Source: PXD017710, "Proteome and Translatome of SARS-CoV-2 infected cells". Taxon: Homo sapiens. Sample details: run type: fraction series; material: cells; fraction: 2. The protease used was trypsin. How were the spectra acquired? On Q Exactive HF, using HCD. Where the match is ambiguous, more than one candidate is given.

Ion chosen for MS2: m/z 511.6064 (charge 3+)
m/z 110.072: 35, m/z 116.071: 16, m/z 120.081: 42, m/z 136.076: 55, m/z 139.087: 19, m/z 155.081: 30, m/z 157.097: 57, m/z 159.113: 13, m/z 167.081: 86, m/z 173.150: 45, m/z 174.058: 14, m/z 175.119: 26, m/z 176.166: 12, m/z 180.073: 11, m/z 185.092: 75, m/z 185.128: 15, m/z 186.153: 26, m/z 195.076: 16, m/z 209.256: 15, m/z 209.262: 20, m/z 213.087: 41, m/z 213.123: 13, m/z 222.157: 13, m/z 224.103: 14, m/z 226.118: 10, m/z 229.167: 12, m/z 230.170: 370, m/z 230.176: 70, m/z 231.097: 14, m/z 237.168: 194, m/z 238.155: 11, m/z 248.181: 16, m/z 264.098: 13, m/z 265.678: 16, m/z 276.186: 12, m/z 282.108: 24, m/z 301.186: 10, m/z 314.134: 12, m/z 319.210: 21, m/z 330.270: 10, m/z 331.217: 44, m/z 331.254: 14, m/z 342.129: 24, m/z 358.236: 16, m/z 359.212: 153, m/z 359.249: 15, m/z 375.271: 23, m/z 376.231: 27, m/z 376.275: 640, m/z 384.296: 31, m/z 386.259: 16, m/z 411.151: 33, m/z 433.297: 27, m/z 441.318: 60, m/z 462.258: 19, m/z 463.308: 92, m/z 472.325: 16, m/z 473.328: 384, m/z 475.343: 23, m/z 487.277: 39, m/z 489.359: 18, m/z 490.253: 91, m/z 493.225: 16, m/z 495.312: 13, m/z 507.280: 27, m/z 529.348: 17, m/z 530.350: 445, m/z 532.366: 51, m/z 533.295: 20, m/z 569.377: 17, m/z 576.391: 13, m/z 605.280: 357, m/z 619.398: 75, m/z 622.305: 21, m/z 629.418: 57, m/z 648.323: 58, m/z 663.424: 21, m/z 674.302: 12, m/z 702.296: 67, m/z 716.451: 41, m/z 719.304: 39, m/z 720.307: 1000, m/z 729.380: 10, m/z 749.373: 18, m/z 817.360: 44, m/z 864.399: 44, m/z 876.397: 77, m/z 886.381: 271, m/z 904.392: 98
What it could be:
1. [TMT6plex]-EMDDPSVGPK[TMT6plex] (99%)
Calculated mass: 1531.7958 Da; Mass error: +1.0 ppm; Intensity explained: 75%; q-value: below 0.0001; Protein match: Splicing factor 3B subunit 2 (SF3B2, Q13435); Residues: 259-268; Species: Homo sapiens; Order not shown by the fragments: none
Ions assigned: 376.275 -> y(1), 473.328 -> y(2), 237.168 -> y(2)^2, 530.350 -> y(3), 265.678 -> y(3)^2, 629.418 -> y(4), 716.451 -> y(5), 359.212 -> b(1), 490.253 -> b(2), 605.280 -> b(3), 720.307 -> b(4), 817.360 -> b(5), 904.392 -> b(6), 359.249 -> y(1)-NH3, 702.296 -> b(4)-H2O, 886.381 -> b(6)-H2O, 331.217 -> a(1), 462.258 -> a(2), 876.397 -> a(6), 155.081 -> GP internal, 157.097 -> VG internal, 167.081 -> PS-H2O internal, 185.092 -> PS internal, 213.087 -> DP internal, 230.170 -> intact tag